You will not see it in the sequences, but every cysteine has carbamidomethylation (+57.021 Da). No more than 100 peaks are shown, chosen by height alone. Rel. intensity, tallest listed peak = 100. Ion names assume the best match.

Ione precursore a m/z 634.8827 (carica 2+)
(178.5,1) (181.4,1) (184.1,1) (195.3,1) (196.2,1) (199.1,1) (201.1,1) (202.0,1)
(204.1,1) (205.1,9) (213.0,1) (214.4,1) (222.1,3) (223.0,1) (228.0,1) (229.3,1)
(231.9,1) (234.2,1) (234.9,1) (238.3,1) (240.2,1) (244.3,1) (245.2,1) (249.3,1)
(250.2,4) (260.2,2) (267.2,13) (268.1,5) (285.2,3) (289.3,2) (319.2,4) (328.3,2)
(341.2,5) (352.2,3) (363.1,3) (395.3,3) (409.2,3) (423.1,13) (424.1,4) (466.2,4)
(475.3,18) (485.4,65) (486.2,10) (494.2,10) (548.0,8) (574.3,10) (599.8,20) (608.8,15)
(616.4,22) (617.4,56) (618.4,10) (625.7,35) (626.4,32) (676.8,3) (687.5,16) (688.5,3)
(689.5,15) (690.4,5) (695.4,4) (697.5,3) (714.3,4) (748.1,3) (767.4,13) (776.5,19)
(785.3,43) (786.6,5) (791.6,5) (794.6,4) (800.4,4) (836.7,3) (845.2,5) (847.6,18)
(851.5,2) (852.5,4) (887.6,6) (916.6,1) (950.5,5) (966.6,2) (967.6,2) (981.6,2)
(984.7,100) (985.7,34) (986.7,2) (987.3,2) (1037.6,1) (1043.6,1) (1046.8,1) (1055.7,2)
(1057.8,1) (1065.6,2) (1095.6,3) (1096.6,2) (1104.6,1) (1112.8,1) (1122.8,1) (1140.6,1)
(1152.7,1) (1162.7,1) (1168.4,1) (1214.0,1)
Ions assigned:
* 475.3 = y5
* 574.3 = y6 +V
* 687.5 = y7 +L
* 887.6 = y9 +SI
* 984.7 = y10 +P
* 285.2 = b2 +(fo)-KQ
* 695.4 = b6
* 794.6 = b7 +V
* 851.5 = b8 +G
* 966.6 = y10-H2O
* 267.2 = b2-H2O
* 776.5 = b7-H2O
* 625.7 = parent-H2O 2+
* 688.5 = y7 isotope
* 985.7 = y10 isotope
Call: (fo)-KQPSILVGGTLK
Reliability: 0.90
PTMs: formylation on the N-terminus; Theoretical neutral mass: 1267.7500 Da; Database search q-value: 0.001; Neutral mass: 1267.751 Da; Order not shown by the fragments: K1-Q2, S4-I5, G9-K12

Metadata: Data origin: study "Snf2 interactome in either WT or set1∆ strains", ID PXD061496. The sample was obtained from Saccharomyces cerevisiae. The sample: material: Snf2-GFP affinity purification; extract: GFP nanobody pull-down, in-gel trypsin digest. Protease used: trypsin. Measurements were performed with Orbitrap Fusion as the instrument. The fragment scans are low resolution (about ±0.5 m/z).